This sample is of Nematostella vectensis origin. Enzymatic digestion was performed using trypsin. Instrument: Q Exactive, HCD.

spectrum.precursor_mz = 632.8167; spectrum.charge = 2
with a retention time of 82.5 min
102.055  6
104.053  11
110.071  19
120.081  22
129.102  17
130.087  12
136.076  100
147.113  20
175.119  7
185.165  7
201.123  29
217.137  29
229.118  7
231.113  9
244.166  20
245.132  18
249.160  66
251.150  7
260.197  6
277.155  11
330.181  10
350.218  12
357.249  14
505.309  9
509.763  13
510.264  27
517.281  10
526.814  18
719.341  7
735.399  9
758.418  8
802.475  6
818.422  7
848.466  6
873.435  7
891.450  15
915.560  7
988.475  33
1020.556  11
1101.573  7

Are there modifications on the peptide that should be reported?
Yes, the peptide bears carbamidomethylation on C7.

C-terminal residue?
That is lysine (K).

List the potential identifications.
#1 YLDDLQC(cam)PLK (confident, 99%)

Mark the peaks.
147.113,y_1
260.197,y_2
357.249,y_3
517.281,y_4
758.418,y_6
988.475,y_8
277.155,b_2
129.102,y_1-H2O
130.087,y_1-NH3
249.160,a_2
201.123,int LD-CO
229.118,int LD
136.076,immonium Y

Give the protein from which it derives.
Uncharacterized protein (NEMVEDRAFT_v1g221338, A7T2E3), residues 1 to 10 (not unique: other genes encoding it, 1).

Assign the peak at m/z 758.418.
You are looking at y_6 at m/z 758.418, which corresponds to the last 6 residues (LQCPLK), charge 1+.